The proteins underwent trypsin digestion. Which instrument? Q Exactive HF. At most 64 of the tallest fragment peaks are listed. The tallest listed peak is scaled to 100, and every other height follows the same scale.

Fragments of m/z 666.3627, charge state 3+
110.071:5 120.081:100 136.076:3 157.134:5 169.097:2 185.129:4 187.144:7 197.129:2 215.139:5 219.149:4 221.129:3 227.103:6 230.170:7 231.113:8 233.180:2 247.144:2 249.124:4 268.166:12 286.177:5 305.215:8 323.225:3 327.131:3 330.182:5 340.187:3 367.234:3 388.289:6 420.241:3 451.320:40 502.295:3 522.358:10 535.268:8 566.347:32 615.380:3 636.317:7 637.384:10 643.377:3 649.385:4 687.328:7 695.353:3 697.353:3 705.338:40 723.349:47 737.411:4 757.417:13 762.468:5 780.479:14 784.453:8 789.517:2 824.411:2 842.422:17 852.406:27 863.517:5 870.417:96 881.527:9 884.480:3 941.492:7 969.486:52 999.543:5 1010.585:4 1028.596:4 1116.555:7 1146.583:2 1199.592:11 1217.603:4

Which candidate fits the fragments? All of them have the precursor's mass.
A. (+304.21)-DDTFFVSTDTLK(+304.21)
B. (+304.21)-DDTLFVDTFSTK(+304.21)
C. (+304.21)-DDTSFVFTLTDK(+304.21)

C, namely (+304.21)-DDTSFVFTLTDK(+304.21). Number of matched b and y ions: 8 for A, 4 for B and 13 for C.

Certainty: very high
Ion assignments: [(120.081, "imm F"), (187.144, "internal TL-CO"), (197.129, "internal TL-H2O"), (215.139, "internal TL"), (219.149, "internal FV-CO"), (221.129, "internal FT-CO"), (231.113, "internal FT-H2O"), (247.144, "internal FV"), (249.124, "internal FT"), (305.215, "whole tag"), (420.241, "b1"), (451.320, "y1"), (535.268, "b2"), (566.347, "y2"), (636.317, "b3"), (649.385, "y3-H2O"), (695.353, "a4"), (705.338, "b4-H2O"), (723.349, "b4"), (762.468, "y4-H2O"), (780.479, "y4"), (842.422, "a5"), (852.406, "b5-H2O"), (863.517, "y5-H2O"), (870.417, "b5"), (881.527, "y5"), (941.492, "a6"), (969.486, "b6"), (1010.585, "y6-H2O"), (1028.596, "y6"), (1116.555, "b7"), (1199.592, "b8-H2O"), (1217.603, "b8")]